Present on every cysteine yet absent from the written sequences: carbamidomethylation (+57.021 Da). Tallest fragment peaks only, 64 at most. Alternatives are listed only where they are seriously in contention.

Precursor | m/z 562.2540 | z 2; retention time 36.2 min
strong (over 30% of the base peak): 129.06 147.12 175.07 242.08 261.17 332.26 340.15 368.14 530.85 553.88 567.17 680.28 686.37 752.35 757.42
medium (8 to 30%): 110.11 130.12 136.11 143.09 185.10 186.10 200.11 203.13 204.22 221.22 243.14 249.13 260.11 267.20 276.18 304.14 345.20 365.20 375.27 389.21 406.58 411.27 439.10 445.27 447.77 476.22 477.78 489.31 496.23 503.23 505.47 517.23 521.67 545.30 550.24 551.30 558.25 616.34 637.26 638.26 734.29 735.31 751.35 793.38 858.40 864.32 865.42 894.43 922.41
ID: DSGLNSGQW(+31.99)K, highly likely, 90%
Formula: C46H70N14O19
Monoisotopic mass: 1122.4942 Da
Precursor mass error: -0.6 ppm
Explained intensity: 22%
Backbone bonds with an ion: 7 of 9
Protein match: Uncharacterized protein (SPN3US_0243, G5DEY6)
Protein's organism: Salmonella phage
Neutral mass: 1122.493 Da
Peak labels:
129.06,y_1-H2O+
147.12,y_1+
175.07,a_2+
185.10,b_2-H2O+
203.13,b_2+
242.08,b_3-H2O+
260.11,b_3+
345.20,a_4+
365.20,y_2+
476.22,y_3-NH3+
550.24,y_4+
637.26,y_5+
734.29,y_6-NH3+
751.35,y_6+
864.32,y_7+

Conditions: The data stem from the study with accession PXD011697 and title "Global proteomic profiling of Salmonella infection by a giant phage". The sample was obtained from Salmonella phage SPN3US. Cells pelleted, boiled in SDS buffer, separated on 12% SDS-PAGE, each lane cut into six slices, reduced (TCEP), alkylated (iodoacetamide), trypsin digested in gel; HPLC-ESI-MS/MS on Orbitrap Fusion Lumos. Conditions of this sample: material: cells; medium: M9CA medium with glucose. The digest was prepared with trypsin. Instrument for these spectra: Orbitrap Fusion Lumos. Low-resolution MS/MS; allow 0.5 m/z on fragment masses.